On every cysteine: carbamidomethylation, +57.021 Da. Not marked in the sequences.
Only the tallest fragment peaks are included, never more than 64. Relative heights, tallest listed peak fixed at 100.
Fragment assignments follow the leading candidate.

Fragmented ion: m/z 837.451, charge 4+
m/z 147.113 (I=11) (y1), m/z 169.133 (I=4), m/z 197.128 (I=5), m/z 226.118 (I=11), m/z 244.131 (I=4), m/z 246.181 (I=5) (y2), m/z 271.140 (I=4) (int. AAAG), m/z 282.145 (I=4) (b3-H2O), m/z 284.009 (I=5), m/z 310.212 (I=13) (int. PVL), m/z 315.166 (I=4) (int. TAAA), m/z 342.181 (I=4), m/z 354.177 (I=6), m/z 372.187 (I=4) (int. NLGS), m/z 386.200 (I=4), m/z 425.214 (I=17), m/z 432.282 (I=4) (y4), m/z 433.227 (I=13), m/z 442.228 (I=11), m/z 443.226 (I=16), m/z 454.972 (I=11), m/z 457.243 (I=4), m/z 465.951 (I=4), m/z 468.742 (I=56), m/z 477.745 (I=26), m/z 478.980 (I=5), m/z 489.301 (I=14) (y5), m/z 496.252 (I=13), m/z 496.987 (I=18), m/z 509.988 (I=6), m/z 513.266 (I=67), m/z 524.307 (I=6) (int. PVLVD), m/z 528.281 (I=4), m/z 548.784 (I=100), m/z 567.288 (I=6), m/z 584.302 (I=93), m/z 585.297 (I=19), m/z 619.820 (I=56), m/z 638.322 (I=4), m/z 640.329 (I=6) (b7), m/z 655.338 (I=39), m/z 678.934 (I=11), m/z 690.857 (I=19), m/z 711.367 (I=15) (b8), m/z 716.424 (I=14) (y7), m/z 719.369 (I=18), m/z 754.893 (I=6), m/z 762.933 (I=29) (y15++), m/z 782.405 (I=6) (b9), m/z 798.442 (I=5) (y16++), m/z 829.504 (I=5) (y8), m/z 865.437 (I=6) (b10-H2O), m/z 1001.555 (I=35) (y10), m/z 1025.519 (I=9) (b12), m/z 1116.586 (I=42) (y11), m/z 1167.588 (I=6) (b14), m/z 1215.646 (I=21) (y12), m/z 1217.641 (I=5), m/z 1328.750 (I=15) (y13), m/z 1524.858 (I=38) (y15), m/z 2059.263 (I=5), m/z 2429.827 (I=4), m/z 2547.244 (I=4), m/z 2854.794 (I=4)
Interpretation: PTTPTAAAATAAAAAAAGAATAAPVLVDGDLNLGSVVK (confidence 90%)
Modifications: none
Molecular formula: C145H244N40O50
Backbone bonds with an ion: 17 of 37
From protein: Cartilage acidic protein 1 (CRTAC1, Q9NQ79)
Protein's organism: Homo sapiens
Residues whose order the peaks leave open: P1-A7, T10-A12, A15-A22, P24-V25, G29-D30, N32-L33, S35-V36

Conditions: Source organism: Homo sapiens. Protein digestion was performed with trypsin. Tandem mass spectra were obtained by HCD.